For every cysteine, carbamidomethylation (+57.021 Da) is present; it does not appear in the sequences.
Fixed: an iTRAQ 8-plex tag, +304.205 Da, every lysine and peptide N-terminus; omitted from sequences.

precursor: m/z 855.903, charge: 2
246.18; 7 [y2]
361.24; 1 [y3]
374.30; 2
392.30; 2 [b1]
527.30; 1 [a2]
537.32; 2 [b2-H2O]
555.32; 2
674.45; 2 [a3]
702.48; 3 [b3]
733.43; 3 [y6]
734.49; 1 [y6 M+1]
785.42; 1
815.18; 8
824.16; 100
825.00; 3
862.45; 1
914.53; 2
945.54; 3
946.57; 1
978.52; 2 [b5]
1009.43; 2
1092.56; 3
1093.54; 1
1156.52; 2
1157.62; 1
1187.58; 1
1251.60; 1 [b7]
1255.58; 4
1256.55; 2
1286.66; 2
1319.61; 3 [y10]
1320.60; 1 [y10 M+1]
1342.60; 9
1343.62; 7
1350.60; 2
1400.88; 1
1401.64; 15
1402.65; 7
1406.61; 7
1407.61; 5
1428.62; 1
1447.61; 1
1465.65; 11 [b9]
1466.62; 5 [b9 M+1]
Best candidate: SYFM[Oxidation]ECLVDAR [0.90]
Mods: oxidation on M4
Monoisotopic mass: 1709.8060 Da
Bonds covered: 6 of 10

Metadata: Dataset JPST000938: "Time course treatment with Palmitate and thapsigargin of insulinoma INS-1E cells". Biological source: Rattus rattus. The sample: material: INS-1E insulinoma cells; strain: INS-1E. The proteins were cleaved with trypsin. Tandem mass spectra were obtained on LTQ Orbitrap Velos by means of CID fragmentation. Fragment m/z values are accurate only to about 0.5.